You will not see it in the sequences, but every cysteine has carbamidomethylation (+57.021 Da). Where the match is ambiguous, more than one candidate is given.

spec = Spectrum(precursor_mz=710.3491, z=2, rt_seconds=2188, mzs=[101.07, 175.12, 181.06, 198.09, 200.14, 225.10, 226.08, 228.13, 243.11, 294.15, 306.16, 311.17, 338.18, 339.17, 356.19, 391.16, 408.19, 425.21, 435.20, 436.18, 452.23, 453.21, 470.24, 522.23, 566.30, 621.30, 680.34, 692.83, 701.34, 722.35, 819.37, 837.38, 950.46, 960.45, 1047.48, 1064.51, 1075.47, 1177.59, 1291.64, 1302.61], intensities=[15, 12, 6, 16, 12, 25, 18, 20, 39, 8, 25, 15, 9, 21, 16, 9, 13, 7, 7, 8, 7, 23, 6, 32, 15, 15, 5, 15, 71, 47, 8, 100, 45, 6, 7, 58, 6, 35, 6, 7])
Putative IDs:
#1 QNLNIDTVSEMR [firm]
Modifications: none; Formula: C57H98N18O22S; Monoisotopic mass: 1418.6824 Da; Precursor error: +0.9 ppm; Matched intensity: 86%; Bond coverage: 11 of 11; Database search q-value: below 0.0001; Source protein: NADH-quinone oxidoreductase subunit K (nuoK, Q7N2J6); Taxon: Photorhabdus laumondii; Residues the ladder does not order: none
Peak assignments:
101.07  a1
175.12  y1
200.14  int NL-CO
225.10  b2-H2O
226.08  b2-NH3
228.13  int NL
243.11  b2
306.16  y2
338.18  b3-H2O
339.17  b3-NH3
356.19  b3
435.20  y3
452.23  b4-H2O
453.21  b4-NH3
470.24  b4
522.23  y4
566.30  b5-NH3
621.30  y5
680.34  b6-H2O
701.34  precursor-H2O^2
722.35  y6
819.37  y7-H2O
837.38  y7
950.46  y8
1047.48  y9-NH3
1064.51  y9
1177.59  y10
1291.64  y11

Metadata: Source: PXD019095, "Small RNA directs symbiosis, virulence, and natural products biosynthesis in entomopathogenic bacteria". In terms of species, the sample is from Photorhabdus laumondii. The sample was digested using trypsin. Acquired on Q Exactive.